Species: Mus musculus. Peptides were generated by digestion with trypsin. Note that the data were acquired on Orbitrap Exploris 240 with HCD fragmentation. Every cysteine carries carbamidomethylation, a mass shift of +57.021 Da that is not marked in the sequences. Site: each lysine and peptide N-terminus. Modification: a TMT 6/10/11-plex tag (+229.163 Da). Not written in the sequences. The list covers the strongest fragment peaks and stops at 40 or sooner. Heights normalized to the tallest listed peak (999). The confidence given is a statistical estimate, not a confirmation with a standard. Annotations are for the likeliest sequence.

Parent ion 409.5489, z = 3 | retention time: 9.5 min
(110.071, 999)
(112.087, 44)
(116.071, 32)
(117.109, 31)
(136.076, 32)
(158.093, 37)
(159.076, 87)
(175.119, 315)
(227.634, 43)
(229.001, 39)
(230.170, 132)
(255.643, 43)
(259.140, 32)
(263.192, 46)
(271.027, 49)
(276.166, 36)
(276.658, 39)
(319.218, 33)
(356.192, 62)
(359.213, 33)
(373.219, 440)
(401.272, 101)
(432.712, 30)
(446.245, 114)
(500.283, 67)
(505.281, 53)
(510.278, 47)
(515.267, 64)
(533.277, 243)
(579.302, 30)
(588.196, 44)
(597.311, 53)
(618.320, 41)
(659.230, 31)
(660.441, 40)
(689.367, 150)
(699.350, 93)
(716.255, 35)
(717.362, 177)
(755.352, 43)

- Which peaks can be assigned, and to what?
  175.12 -> y1 | 276.17 -> y2 | 373.22 -> y3 | 510.28 -> y4 | 255.64 -> y4++ | 597.31 -> y5 | 359.21 -> b1 | 446.25 -> b2 | 533.28 -> b3 | 717.36 -> b5 | 158.09 -> y1-NH3 | 259.14 -> y2-NH3 | 356.19 -> y3-NH3 | 579.30 -> y5-H2O | 515.27 -> b3-H2O | 699.35 -> b5-H2O | 505.28 -> a3 | 689.37 -> a5 | 110.07 -> immonium H | 112.09 -> immonium R-NH3 | 230.17 -> cleaved tag

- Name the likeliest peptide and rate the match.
    ESSPSHPTR (prob. 99%)

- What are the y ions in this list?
  y1, y2, y3, y4 and y5.

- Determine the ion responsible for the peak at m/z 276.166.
  The ion y2 gives the peak at m/z 276.166; it corresponds to the last 2 residues (TR), charge 1+.

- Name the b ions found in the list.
  b1, b2, b3 and b5.